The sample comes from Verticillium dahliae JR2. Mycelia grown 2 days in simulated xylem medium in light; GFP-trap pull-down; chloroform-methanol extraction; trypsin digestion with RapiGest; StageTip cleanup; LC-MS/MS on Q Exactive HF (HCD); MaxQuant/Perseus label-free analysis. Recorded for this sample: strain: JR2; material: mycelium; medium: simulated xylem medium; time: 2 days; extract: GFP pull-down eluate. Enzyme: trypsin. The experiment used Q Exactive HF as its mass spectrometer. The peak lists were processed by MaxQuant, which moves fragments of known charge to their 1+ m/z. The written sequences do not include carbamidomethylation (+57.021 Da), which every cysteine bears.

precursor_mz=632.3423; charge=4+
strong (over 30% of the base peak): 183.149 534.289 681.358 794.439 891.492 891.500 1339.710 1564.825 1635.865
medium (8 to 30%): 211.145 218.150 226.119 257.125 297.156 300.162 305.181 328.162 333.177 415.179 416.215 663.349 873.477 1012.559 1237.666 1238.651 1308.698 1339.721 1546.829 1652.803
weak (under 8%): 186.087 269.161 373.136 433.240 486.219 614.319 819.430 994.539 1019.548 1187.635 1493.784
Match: AANAPIVHVVHETPAGAPLFTQGTK, firm, 99%
Mods: none
Molecular formula: C114H180N32O33
Calculated monoisotopic mass: 2525.3391 Da
Explained intensity: 67%
Bond coverage: 12 of 24
Species: Verticillium dahliae
Precursor neutral mass: 2525.340 Da
Annotation:
ion	m/z
y6	681.358
y8	891.492
b16	1564.825
y7	794.439
b17	1635.865
b13	1339.710
internal-PI-CO	183.149
y5	534.289
b3	257.125
internal-PAG	226.119
internal-PI	211.145
internal-PAGA	297.156
b4	328.162
y3	305.181
b16-H2O	1546.829
b12	1238.651
y4-NH3	416.215
y6-H2O	663.349
y4	433.240
internal-AN	186.087
y12	1187.635
y10	1019.548